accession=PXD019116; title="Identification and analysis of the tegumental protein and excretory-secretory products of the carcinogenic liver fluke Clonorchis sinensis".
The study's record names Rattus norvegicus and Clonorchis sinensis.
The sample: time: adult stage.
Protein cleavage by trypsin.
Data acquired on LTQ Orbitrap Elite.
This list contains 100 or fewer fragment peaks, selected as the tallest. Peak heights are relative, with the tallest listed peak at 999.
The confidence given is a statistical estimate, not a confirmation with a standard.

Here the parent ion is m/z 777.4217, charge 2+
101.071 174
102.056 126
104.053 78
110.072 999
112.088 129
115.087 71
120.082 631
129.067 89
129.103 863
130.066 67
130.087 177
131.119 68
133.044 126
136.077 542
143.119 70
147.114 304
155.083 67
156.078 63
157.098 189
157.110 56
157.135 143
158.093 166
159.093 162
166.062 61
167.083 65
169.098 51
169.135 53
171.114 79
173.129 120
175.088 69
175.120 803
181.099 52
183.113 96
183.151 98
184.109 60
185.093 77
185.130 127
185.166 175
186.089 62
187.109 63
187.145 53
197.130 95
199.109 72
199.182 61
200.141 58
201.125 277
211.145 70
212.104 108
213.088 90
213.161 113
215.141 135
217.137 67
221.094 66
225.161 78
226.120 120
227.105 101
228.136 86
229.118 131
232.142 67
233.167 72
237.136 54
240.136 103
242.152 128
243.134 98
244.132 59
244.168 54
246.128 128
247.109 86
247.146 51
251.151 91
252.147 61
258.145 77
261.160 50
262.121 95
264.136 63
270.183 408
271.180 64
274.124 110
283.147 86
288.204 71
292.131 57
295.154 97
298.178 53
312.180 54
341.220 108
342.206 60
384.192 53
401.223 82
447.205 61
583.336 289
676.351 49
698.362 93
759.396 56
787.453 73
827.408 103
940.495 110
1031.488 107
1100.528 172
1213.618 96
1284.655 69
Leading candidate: GVIAIC[+57.0215]LEDGTLHR
Certainty: 99%
Elemental formula: C66H112N20O21S
Precursor mass error: +16.5 ppm
Explained intensity: 38%
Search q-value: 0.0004
Source protein: Succinate dehydrogenase flavoprotein subunit 1 SDH1 (CSKR_112810, A0A8T1MTS0)
Protein positions: 217-230
Measured neutral mass: 1552.829 Da
Peak assignments: 110.072 -> Imm-H | 129.103 -> a2 | 175.120 -> y1 | 270.183 -> b3 | 583.336 -> y5 | 157.098 -> b2 | 1100.528 -> y9 | 158.093 -> y1-NH3 | 112.088 -> Imm-R-NH3 | 102.056 -> Imm-E | 133.044 -> Imm-C(cam) | 940.495 -> y8 | 341.220 -> b4 | 827.408 -> y7 | 295.154 -> y2-NH3 | 1213.618 -> y10 | 698.362 -> y6 | 1284.655 -> y11 | 157.110 -> y1-H2O | 312.180 -> y2